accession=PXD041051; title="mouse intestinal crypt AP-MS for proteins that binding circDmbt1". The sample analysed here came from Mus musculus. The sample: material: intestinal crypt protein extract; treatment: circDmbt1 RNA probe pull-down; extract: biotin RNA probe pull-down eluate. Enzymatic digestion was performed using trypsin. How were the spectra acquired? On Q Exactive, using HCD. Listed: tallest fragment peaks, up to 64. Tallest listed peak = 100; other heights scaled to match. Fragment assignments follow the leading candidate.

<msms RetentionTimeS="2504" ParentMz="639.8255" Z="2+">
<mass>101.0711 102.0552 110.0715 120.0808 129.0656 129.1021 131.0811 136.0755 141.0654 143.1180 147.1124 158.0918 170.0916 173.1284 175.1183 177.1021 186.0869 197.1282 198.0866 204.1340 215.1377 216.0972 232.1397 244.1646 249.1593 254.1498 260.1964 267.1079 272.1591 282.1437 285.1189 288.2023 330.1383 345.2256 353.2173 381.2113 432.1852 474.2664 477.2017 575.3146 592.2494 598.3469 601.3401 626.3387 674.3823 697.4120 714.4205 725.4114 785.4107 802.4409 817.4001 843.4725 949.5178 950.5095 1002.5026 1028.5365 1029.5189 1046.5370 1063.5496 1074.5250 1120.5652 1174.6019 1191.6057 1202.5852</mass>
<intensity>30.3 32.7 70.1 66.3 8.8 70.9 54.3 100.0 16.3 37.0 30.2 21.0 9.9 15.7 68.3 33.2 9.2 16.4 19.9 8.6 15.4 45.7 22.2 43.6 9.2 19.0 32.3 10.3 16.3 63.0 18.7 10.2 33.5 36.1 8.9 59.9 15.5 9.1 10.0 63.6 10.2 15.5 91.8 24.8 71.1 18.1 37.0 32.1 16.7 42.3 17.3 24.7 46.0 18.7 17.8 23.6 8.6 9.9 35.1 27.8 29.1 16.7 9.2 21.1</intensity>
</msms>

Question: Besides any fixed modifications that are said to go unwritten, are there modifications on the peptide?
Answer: Yes. Modification(s): carbamidomethylation on the N-terminus.

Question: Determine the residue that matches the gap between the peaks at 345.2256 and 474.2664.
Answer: Delta = 129.0408; match: glutamate (E) (residue mass 129.0426).

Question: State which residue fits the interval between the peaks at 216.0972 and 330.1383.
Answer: A gap of 114.0411 fits asparagine (N), residue mass 114.0429.

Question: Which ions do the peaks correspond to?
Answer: 175.1183 = y1 +R, 232.1397 = y2 +G, 345.2256 = y3 +L, 474.2664 = y4 +E, 575.3146 = y5 +T, 674.3823 = y6 +V, 802.4409 = y7 +Q, 949.5178 = y8 +F, 1063.5496 = y9 +N, 1120.5652 = y10 +G, 216.0972 = b2 +[+57.0215]-TG, 330.1383 = b3 +N, 477.2017 = b4 +F, 158.0918 = y1-NH3, 785.4107 = y7-NH3, 1046.5370 = y9-NH3, 198.0866 = b2-H2O, 131.0811 = a1, 101.0711 = imm Q, 102.0552 = imm E, 120.0808 = imm F

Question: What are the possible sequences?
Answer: [+57.0215]-TGNFQVTELGR, 85%

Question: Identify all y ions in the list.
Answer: y1, y2, y3, y4, y5, y6, y7, y8, y9 and y10.